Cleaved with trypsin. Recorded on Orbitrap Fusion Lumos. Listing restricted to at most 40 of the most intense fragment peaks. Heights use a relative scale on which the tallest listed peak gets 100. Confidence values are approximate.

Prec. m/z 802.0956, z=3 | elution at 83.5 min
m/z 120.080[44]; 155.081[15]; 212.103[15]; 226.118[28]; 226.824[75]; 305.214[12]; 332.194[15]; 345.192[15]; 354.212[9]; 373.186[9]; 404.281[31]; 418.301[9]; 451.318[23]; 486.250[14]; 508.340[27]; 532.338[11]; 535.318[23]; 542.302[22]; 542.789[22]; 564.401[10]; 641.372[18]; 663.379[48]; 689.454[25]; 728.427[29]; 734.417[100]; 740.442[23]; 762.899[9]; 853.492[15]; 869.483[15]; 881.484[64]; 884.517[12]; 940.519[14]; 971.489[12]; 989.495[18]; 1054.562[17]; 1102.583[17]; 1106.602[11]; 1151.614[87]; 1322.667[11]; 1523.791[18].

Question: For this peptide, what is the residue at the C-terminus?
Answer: R, arginine.

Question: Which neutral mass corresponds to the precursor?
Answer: The expression (m/z − 1.00728) × 3 evaluates to 2403.265 Da.

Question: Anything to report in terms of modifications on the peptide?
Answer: Yes, specifically a TMTpro tag on the N-terminus.

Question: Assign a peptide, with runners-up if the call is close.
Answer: [+304.2071]-VMQAFPGAFPNAEVVGNPVR (confidence 0.99)

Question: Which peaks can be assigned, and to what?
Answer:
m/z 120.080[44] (Imm-F); 155.081[15] (internal-PG); 212.103[15] (internal-PN); 226.118[28] (internal-PGA); 226.824[75] (?); 305.214[12] (tag ion); 332.194[15] (?); 345.192[15] (?); 354.212[9] (y3-NH3); 373.186[9] (internal-AFPG); 404.281[31] (b1); 418.301[9] (?); 451.318[23] (?); 486.250[14] (?); 508.340[27] (?); 532.338[11] (?); 535.318[23] (b2); 542.302[22] (y5); 542.789[22] (?); 564.401[10] (?); 641.372[18] (y6); 663.379[48] (b3); 689.454[25] (?); 728.427[29] (?); 734.417[100] (b4); 740.442[23] (y7); 762.899[9] (?); 853.492[15] (a5); 869.483[15] (y8); 881.484[64] (b5); 884.517[12] (?); 940.519[14] (y9); 971.489[12] (?); 989.495[18] (?); 1054.562[17] (y10); 1102.583[17] (?); 1106.602[11] (b8); 1151.614[87] (y11); 1322.667[11] (?); 1523.791[18] (y15).

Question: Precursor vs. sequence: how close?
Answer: By calculation the m/z is 802.0971, which means an error of -1.8 ppm.

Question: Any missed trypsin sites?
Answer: Missed cleavages: none.

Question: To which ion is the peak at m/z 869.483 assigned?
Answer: Ion: y8. m/z: 869.483. Corresponds to the last 8 residues (EVVGNPVR), charge 1+.